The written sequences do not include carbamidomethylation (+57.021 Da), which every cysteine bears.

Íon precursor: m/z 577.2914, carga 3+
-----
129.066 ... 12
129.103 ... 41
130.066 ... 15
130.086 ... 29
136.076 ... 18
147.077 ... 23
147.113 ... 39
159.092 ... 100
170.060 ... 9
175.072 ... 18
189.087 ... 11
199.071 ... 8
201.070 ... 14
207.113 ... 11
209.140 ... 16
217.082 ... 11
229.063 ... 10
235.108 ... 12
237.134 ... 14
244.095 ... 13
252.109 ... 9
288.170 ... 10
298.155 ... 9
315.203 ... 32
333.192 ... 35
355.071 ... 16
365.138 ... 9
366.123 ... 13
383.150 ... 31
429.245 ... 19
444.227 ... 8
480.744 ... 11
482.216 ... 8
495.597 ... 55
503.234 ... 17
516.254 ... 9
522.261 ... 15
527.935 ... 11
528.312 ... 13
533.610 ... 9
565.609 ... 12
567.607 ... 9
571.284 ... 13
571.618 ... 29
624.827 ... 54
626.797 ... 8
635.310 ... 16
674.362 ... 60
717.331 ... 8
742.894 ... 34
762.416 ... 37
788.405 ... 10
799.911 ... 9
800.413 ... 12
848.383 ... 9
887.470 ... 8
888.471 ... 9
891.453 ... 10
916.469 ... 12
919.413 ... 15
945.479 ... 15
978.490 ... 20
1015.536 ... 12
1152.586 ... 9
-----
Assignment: MNHVFRPTSAQQWK
Estimated confidence: 99%
Modifications: none
Elemental formula: C77H116N24O20S
Error: +0.3 ppm
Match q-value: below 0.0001
From protein: Metallo-beta-lactamase domain-containing protein (FRAAL1967, Q0RPB6)
Organism: Frankia alni
Measured neutral mass: 1728.852 Da
Stretches of unproven order: F5-R6, P7-A10
Ions assigned:
129.103,y1-H2O+
130.086,y1-NH3+
147.113,y1+
159.092,Imm-W
189.087,int. TS
209.140,int. HV-CO
229.063,b2-NH3+
237.134,int. HV
252.109,int. NH
333.192,y2+
365.138,b3-H2O+
366.123,b3-NH3+
383.150,b3+
444.227,y3-NH3+
482.216,b4+
495.597,y12+++
533.610,y13+++
571.284,b10++
571.618,p-NH3+++
624.827,y10++
626.797,b11-NH3++
635.310,b11++
674.362,y11++
742.894,y12++
799.911,y13++
800.413,y13++ isotope
945.479,y8+
Probable co-eluting peptide: SSSESFVNPAK (2+), giving b2+ 175.072, y3+ 315.203, y4+ 429.245, y5+ 528.312, y7+ 762.416, y8+ 891.453, y9+ 978.490

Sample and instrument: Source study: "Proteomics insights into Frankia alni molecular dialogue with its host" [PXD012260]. The sample comes from Frankia alni ACN14a. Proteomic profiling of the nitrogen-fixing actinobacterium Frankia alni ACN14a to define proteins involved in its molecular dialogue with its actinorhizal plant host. Conditions of this sample: strain: ACN14a. Enzyme used for proteolysis: trypsin. The peptides were measured on Q Exactive.